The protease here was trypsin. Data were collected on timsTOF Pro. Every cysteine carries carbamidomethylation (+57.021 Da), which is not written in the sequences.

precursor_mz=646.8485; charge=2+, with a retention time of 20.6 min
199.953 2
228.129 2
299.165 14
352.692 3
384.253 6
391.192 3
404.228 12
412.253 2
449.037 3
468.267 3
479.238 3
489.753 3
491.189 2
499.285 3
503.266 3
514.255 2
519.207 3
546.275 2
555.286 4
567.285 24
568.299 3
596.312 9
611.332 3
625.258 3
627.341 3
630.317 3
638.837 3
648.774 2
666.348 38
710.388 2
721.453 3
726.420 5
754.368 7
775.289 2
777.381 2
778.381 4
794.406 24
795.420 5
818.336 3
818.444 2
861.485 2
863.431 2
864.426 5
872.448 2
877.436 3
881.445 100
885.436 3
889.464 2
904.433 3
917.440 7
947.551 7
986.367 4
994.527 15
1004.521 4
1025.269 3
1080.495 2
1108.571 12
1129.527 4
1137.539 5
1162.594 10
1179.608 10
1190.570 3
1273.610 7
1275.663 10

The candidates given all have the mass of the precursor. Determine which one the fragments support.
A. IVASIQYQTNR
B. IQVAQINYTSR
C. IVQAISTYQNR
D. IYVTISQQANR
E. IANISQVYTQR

E (IANISQVYTQR). The number of matched b and y ions is 1 for A, 3 for B, 3 for C, 1 for D and 13 for E.

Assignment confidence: 0.99
Assigned peaks: 404.228 is y3, 412.253 is b4, 499.285 is b5, 546.275 is y9-NH3++, 567.285 is y4, 627.341 is b6, 666.348 is y5, 726.420 is b7, 777.381 is y6-NH3, 794.406 is y6, 863.431 is y7-H2O, 864.426 is y7-NH3, 872.448 is b8-NH3, 881.445 is y7, 889.464 is b8, 994.527 is y8, 1108.571 is y9, 1162.594 is y10-NH3, 1179.608 is y10